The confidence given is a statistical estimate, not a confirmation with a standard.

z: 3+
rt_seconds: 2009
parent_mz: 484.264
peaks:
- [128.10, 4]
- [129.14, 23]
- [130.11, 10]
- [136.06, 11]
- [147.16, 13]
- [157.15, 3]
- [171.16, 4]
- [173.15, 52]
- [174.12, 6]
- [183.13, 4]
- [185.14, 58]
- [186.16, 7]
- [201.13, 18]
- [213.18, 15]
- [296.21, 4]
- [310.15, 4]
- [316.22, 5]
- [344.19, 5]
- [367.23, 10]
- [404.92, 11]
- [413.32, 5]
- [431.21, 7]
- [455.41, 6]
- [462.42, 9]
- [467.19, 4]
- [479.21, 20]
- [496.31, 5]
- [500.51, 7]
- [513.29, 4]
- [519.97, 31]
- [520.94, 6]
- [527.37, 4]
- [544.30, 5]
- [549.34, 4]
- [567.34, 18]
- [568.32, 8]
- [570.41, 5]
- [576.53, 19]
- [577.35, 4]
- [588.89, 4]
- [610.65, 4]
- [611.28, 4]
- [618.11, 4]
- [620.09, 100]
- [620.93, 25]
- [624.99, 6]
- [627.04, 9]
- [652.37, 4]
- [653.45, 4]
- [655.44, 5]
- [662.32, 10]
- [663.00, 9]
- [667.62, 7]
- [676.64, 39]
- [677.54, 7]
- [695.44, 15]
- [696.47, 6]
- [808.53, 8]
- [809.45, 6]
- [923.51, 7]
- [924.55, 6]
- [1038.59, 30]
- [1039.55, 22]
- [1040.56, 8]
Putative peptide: VLSIDDLKAEGYK [99%]
PTMs: none | Elemental formula: C65H107N15O22 | Monoisotopic mass: 1449.7715 Da | Share of listed intensity explained: 62% | Bonds covered: 12 of 12 | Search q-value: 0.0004 | From protein: Glutamate synthase (NADPH), homotetrameric (Ccel_2545, B8I6A8) | Position in protein: 216-228 | Observed mass: 1449.770 Da
Assignments: y(1)-H2O at 129.14, imm. Y at 136.06, y(1) at 147.16, a(2) at 185.14, b(2) at 213.18, y(2) at 310.15, y(3) at 367.23, y(7)²⁺ at 404.92, b(4) at 413.32, y(8)²⁺ at 462.42, y(4)-NH3 at 479.21, y(4) at 496.31, y(9)²⁺ at 519.97, y(5)-H2O at 549.34, y(5) at 567.34, y(5) isotope at 568.32, y(10)²⁺ at 576.53, y(11)²⁺ at 620.09, y(12)²⁺ at 676.64, y(6) at 695.44, y(6) isotope at 696.47, y(7) at 808.53, y(8) at 923.51, y(9) at 1038.59, y(9) isotope at 1039.55

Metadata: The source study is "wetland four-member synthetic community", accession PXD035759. Conditions of this sample: organism: Ruminiclostridium cellulolyticum + Desulfovibrio vulgaris + Methanospirillum hungatei + Methanosaeta concilii; strain: H10 + Hildenborough + JF-1 + GP6; material: cells (quad-culture cell pellet); medium: modified VM medium with 10 g/L cellulose. Proteolysis was carried out with trypsin. Instrument used: LTQ Orbitrap Elite. Fragmentation used: HCD. Fragment masses are of low resolution, good to about 0.5 m/z.